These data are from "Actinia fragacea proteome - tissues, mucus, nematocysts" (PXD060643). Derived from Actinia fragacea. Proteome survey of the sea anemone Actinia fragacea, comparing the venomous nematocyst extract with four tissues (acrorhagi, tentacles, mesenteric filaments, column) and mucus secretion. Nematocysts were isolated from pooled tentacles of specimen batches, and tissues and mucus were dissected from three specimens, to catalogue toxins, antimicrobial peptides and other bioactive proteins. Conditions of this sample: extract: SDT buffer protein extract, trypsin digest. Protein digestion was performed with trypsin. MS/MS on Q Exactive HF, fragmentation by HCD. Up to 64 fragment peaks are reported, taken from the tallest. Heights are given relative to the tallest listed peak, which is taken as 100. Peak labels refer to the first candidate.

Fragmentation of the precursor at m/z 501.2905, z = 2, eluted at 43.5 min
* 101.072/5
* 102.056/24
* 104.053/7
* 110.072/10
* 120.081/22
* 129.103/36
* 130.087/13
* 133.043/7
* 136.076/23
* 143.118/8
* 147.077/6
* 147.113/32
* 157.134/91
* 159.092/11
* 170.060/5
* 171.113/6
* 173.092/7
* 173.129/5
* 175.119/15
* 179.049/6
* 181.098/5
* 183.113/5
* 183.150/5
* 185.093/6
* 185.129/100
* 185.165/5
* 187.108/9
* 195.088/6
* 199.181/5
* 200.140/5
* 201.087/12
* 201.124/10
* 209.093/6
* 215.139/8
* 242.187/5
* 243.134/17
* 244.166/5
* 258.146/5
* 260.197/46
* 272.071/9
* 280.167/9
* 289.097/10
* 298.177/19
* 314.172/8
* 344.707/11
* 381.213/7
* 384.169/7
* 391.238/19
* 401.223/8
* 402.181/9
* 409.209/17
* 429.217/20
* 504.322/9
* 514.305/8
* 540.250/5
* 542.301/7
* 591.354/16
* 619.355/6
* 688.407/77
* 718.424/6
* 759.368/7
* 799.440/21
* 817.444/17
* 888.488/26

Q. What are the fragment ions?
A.
102.056,Imm-E
104.053,Imm-M
129.103,y1-H2O
130.087,y1-NH3
147.113,y1
157.134,a2
173.092,int. AE-CO
173.129,int. SL-CO
183.113,int. SL-H2O
185.093,int. PS
185.129,b2
201.087,int. AE
201.124,int. SL
242.187,y2-H2O
260.197,y2
280.167,int. PSL-H2O
298.177,int. PSL
314.172,b3
344.707,y6 2+
391.238,y3
429.217,int. PSLM
504.322,y4
542.301,int. PSLML
591.354,y5
688.407,y6
799.440,y7-H2O
817.444,y7
888.488,y8

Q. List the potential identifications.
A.
1. LAEPSLMLK - firm

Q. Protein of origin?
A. Catenin beta-like (LOC116295444, A0A6P8I2I0, Actinia tenebrosa), residues 115 to 123.

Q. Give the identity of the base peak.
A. Assignment for m/z 185.129: b2, i.e. the first 2 residues (LA), charge 1+.

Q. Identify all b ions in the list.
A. b2 and b3.